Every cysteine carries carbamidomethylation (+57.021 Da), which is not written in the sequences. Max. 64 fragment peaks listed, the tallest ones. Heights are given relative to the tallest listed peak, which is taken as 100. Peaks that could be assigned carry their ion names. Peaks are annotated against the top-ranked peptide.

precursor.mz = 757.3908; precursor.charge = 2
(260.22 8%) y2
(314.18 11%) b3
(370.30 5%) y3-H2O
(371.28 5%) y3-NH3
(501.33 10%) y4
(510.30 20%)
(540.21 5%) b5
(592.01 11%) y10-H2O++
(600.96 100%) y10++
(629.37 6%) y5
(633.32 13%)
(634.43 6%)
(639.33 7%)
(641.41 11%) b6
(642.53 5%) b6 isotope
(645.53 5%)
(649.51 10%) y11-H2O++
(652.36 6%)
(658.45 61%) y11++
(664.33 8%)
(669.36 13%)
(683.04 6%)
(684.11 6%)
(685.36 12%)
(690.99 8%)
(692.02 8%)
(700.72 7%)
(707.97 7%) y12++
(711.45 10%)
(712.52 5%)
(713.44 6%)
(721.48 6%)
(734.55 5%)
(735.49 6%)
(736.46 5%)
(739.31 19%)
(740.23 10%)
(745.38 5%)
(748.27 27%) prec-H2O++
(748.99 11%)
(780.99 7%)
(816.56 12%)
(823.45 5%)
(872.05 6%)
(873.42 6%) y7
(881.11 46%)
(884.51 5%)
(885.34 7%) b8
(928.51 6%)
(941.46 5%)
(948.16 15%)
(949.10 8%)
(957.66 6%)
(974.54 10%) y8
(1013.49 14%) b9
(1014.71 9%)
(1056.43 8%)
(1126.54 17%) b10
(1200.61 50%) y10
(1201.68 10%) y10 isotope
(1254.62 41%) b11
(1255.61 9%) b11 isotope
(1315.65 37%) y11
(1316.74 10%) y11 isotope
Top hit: VVDPETDEQLQKL
Estimated confidence: very high, 99%
Monoisotopic mass: 1512.7672 Da; Mass error: -0.1 ppm; Matched intensity: 59%; Bond coverage: 9 of 12; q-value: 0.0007; Source protein: Na(+)/H(+) exchange regulatory cofactor NHE-RF1 (NHERF1, O14745); Taxon: Homo sapiens; Stretches of unproven order: P4-E5, D7-E8, K12-L13

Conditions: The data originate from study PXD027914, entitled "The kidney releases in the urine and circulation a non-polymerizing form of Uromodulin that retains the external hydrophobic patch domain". Material from Homo sapiens was analysed. Experimental condition: method: Orbitrap Fusion Lumos, chymotrypsin digest, CID. Proteolysis was carried out with chymotrypsin. Fragmentation: CID. Fragment m/z values are accurate only to about 0.5.